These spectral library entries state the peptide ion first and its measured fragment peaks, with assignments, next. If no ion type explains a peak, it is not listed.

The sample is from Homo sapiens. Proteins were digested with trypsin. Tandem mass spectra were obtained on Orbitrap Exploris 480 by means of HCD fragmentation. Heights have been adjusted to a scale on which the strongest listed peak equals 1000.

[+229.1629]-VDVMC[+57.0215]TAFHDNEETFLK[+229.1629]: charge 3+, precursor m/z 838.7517
1224.618 / 61 y8
1109.590 / 78 y7
1006.489 / 140 b7
834.407 / 73 b5
737.479 / 96 y4
674.370 / 100 b4
636.426 / 160 y3
543.333 / 112 b3
489.358 / 127 y2
444.268 / 176 b2
376.276 / 524 y1
301.245 / 55 a1
230.170 / 711 tag ion
133.043 / 82 imm. C(cam)
120.081 / 520 imm. F
110.071 / 1000 imm. H
Chance of being right: 0.99

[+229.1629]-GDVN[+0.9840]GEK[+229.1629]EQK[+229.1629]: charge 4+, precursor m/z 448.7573
802.383 / 34 b6
784.372 / 14 b6-18
673.334 / 214 b5
659.358 / 21 N[+0.9840]GEK[+229.1629] internal
646.367 / 92 y7^2
645.339 / 66 a5
644.842 / 28 b8^2
637.854 / 30 y7-17^2
637.361 / 35 y7-18^2
633.375 / 132 y3
616.317 / 169 b4
615.368 / 71 y3-18
588.853 / 185 y6^2
580.325 / 174 b7^2
579.845 / 71 y6-18^2
560.341 / 93 y5^2
551.832 / 28 y5-17^2
551.338 / 43 y5-18^2
544.330 / 87 GEK[+229.1629] internal
526.319 / 20 GEK[+229.1629]-18 internal
504.333 / 251 y2
501.287 / 456 b3
495.821 / 251 y4^2
487.307 / 386 y2-17
486.814 / 43 y4-18^2
486.320 / 42 y2-18
473.292 / 124 a3
402.218 / 1000 b2
376.275 / 482 y1
302.099 / 20 N[+0.9840]GE internal
287.193 / 45 b1
284.088 / 27 N[+0.9840]GE-18 internal
244.157 / 47 y2-17^2
230.170 / 700 tag ion
187.071 / 31 GE internal
173.056 / 37 N[+0.9840]G internal
159.076 / 28 GE-28 internal
145.061 / 56 N[+0.9840]G-28 internal
Chance of being right: 0.99

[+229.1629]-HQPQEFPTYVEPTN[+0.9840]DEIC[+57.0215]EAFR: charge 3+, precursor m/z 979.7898
1585.774 / 29 b11
1580.701 / 82 y13
1481.622 / 150 y12
1463.609 / 116 y12-18
1456.733 / 33 b10
1357.675 / 57 b9
1352.581 / 763 y11
1335.555 / 68 y11-17
1334.575 / 68 y11-18
1329.675 / 41 a9
1255.527 / 224 y10
1237.519 / 33 y10-18
1194.610 / 72 b8
1176.599 / 82 b8-18
1154.479 / 534 y9
1137.455 / 76 y9-17
1136.467 / 42 y9-18
1039.452 / 545 y8
996.510 / 783 b6
968.515 / 267 a6
924.424 / 365 y7
906.417 / 41 y7-18
849.441 / 619 b5
821.449 / 113 a5
795.382 / 173 y6
720.399 / 181 b4
692.407 / 38 a4
682.300 / 230 y5
676.793 / 76 y11^2
597.809 / 118 b8^2
590.281 / 48 PTYVE internal
588.804 / 458 b8-18^2
558.203 / 33 PTN[+0.9840]DE internal
547.285 / 77 b7^2
522.267 / 68 y4
502.230 / 91 PQEF internal
498.759 / 567 b6^2
495.288 / 1000 b2
490.249 / 56 b6-17^2
489.751 / 44 b6-18^2
467.295 / 78 a2
461.240 / 55 PTYV internal
429.161 / 33 PTN[+0.9840]D internal
425.224 / 777 b5^2
416.712 / 44 b5-17^2
393.225 / 144 y3
367.229 / 294 b1
362.171 / 123 PTY internal
360.703 / 204 b4^2
360.102 / 34 N[+0.9840]DE internal
355.161 / 109 PQE internal
346.174 / 39 FPT internal
344.160 / 141 PTY-18 internal
339.235 / 36 a1
332.108 / 43 TN[+0.9840]D internal
328.165 / 78 FPT-18 internal
322.186 / 48 y2
296.674 / 36 b3^2
263.139 / 45 YV internal
248.147 / 47 b2^2
235.144 / 103 YV-28 internal
230.170 / 100 tag ion
229.119 / 30 VE internal
226.118 / 66 QP internal
199.108 / 209 PT internal
181.097 / 251 PT-18 internal
175.119 / 139 y1
171.113 / 190 PT-28 internal
136.076 / 308 imm. Y
120.081 / 152 imm. F
Chance of being right: 0.99

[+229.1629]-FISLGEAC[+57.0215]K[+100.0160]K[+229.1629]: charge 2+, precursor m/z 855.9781
1335.707 / 55 b9
1334.735 / 59 y9
1221.634 / 127 y8
1134.598 / 62 y7
1107.578 / 30 b8
1021.530 / 122 y6
964.502 / 49 y5
947.522 / 49 b7
946.505 / 43 y5-18
876.513 / 90 b6
848.512 / 25 a6
847.465 / 28 p-17^2
835.441 / 102 y4
764.414 / 77 y3
747.461 / 32 b5
690.429 / 60 b4
662.442 / 25 a4
604.390 / 36 y2
577.356 / 156 b3
549.363 / 25 a3
490.322 / 117 b2
462.327 / 46 a2
377.236 / 227 b1
376.276 / 338 y1
349.245 / 118 a1
258.109 / 25 GEA internal
230.170 / 1000 tag ion
133.043 / 72 imm. C(cam)
120.081 / 217 imm. F
Chance of being right: 0.90